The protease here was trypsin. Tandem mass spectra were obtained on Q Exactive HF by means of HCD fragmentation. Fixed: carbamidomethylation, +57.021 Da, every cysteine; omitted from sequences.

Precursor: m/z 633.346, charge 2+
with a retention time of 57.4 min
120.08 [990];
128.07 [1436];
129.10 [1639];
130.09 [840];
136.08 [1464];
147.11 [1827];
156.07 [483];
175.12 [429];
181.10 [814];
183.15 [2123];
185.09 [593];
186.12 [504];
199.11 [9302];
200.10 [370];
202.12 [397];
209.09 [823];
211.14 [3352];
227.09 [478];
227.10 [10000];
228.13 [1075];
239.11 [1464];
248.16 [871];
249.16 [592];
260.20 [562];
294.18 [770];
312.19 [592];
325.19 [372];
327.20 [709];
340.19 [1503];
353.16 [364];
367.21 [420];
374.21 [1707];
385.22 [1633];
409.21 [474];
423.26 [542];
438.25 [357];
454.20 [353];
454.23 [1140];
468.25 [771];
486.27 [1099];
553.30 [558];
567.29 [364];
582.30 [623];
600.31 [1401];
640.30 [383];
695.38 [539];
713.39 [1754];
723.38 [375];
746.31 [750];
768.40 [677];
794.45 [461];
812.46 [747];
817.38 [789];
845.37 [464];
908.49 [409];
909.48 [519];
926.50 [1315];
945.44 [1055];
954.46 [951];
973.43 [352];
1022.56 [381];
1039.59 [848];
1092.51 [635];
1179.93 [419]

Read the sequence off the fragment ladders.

Precursor m/z 633.346 at 2+ works out to 1264.677 Da neutral mass.

y series read C-terminus first; origin at water plus a proton (19.018):
y1 147.11: +128.09 = K
y2 248.16: +101.05 = T
y3 385.22: +137.06 = H
y4 486.27: +101.05 = T
y5 600.31: +114.04 = N
y6 713.39: +113.08 = L/I
y7 812.46: +99.07 = V
y8 926.50: +114.04 = N
y9 1039.59: +113.09 = L/I
Delta mass, final y ion to intact peptide (MH+): 226.09 = maybe E + P; order not shown

b ions in order from the N-terminus, measured from a proton (1.007):
b1 156.07: +155.06 = E with the terminal +26.02
b2 227.10: +71.03 = A
b3 340.19: +113.09 = L/I
b4 454.23: +114.04 = N
b5 553.30: +99.07 = V

The peptide that matches is (+26.02)-EALNVINTHTK, with a calculated mass of 1264.678 Da. Telling L from I takes more than these masses.

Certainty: highly likely
Assignments: 128.07: a1 | 129.10: y1-H2O | 130.09: y1-NH3 | 147.11: y1 | 156.07: b1 | 199.11: a2 | 209.09: b2-H2O | 227.10: b2 | 228.13: LN internal | 239.11: TH internal | 248.16: y2 | 312.19: a3 | 327.20: LNV internal | 340.19: b3 | 353.16: NTH internal | 367.21: y3-H2O | 385.22: y3 | 454.20: NTHT internal | 454.23: b4 | 468.25: y4-H2O | 486.27: y4 | 553.30: b5 | 582.30: y5-H2O | 600.31: y5 | 695.38: y6-H2O | 713.39: y6 | 794.45: y7-H2O | 812.46: y7 | 908.49: y8-H2O | 909.48: y8-NH3 | 926.50: y8 | 1022.56: y9-NH3 | 1039.59: y9